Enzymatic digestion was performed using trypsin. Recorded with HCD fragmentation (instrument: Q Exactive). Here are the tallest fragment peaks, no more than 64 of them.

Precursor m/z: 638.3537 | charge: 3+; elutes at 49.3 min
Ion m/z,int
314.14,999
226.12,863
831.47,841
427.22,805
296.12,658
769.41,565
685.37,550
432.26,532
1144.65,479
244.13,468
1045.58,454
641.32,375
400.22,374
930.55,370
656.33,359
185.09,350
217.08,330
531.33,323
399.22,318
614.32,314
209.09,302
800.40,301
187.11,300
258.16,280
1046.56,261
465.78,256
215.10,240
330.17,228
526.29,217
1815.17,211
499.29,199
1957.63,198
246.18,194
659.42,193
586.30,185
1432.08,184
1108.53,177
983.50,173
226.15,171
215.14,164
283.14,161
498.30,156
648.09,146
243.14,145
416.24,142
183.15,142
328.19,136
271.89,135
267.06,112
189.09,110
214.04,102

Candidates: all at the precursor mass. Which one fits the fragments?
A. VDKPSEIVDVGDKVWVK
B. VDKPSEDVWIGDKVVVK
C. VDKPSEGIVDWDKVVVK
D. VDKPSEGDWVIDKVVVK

A

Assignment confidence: 99%
Peak identities:
  246.18 y2 +VK
  432.26 y3 +W
  531.33 y4 +V
  659.42 y5 +K
  831.47 y7 +GD
  416.24 y7 2+
  930.55 y8 +V
  465.78 y8 2+
  1045.58 y9 +D
  1144.65 y10 +V
  215.10 b2 +VD
  656.33 b6
  769.41 b7 +I
  983.50 b9 +VD
  685.37 y12-NH3 2+
  187.11 a2
  296.12 int PSE-H2O
  314.14 int PSE
  328.19 int IVD
  330.17 int SEI
  400.22 int VGDK
  427.22 int PSEI
  526.29 int PSEIV
  641.32 int PSEIVD